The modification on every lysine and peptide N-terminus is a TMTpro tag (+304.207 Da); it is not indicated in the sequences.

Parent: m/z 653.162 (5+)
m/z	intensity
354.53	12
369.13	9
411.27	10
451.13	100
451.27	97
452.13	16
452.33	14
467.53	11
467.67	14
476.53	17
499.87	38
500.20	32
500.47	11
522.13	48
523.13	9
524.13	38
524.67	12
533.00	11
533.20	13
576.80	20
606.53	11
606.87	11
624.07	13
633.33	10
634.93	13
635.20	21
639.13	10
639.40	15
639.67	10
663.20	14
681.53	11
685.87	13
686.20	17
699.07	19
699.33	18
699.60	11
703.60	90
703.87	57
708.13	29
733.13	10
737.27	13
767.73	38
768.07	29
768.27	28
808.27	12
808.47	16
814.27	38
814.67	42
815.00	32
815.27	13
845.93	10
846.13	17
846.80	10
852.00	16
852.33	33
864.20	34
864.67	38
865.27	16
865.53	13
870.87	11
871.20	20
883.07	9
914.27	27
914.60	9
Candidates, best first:
1) N(+0.98)GFIQSLKDDPSQSTNVLGEAK | good, 85%
Chemical formula: C124[13C]21H236N30[15N]6O47 | Theoretical neutral mass: 3260.7710 Da | Protein: Immunoglobulin G-binding protein A (spa, P38507) | Position in protein: 123-144 | Organism: Staphylococcus aureus | Neutral mass: 3260.774 Da | Residues whose order the peaks leave open: N1-F3, Q5-K8, P11-L18, G19-E20
Fragment ions: 451.13 y1, 522.13 y2, 708.13 y4, 767.73 y12^2+, 883.07 y14^2+, 624.07 b3, 737.27 b4, 864.67 b10^2+, 523.13 y2 isotope

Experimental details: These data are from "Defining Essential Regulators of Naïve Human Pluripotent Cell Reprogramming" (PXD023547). The material is from Homo sapiens. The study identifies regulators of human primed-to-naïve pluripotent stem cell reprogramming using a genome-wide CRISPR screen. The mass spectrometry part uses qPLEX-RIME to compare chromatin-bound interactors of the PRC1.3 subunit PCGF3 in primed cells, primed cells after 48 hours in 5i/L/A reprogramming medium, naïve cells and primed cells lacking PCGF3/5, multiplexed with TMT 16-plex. Experimental condition: material: pluripotent stem cell chromatin; extract: anti-PCGF3+5 chromatin immunoprecipitation (RIME). Cleavage enzyme: trypsin. Instrument: Orbitrap Fusion Lumos (fragmentation by CID). Expect fragment mass errors of up to 0.5 m/z.